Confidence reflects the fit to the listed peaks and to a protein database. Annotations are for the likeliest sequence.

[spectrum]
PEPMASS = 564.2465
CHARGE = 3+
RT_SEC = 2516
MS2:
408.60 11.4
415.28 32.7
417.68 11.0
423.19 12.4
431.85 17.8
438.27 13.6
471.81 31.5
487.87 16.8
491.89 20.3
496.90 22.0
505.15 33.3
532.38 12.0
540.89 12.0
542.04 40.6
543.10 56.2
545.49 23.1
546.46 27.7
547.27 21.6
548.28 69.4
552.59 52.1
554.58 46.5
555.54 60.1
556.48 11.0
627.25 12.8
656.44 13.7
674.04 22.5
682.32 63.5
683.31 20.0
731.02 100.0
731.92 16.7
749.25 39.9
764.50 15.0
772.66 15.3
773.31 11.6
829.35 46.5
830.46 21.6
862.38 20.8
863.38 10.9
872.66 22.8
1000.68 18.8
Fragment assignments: 415.28: y6^2; 431.85: b7^2; 438.27: y3; 471.81: y7^2; 487.87: y11^3; 505.15: b8^2; 545.49: y8^2; 627.25: b10^2; 674.04: y10^2; 682.32: y5; 683.31: y5+i; 731.02: y11^2; 749.25: b6; 772.66: b12^2; 829.35: y6; 830.46: y6+i; 862.38: b7; 863.38: b7+i
Proposed peptides:
1. DDNKEFLM[+15.9949]DEYQK (prob. 99%)
Mods: oxidation on M8; Molecular formula: C72H107N17O28S; Monoisotopic mass: 1689.7192 Da; Mass error: -0.9 ppm; Bond coverage: 8 of 12

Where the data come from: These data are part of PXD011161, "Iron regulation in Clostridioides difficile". This sample is of Clostridioides difficile 050-P50-2011 origin. Experimental condition: material: cells (cytoplasmic proteome); genotype: wild type; treatment: high iron; dose: 15 µM iron; time: exponential growth phase; medium: Clostridium difficile minimal medium (CDMM). Proteins were proteolysed with trypsin. The mass spectrometer used was LTQ Orbitrap Elite, with CID as the fragmentation method. Fragments were measured at unit resolution, so match them within 0.5 m/z.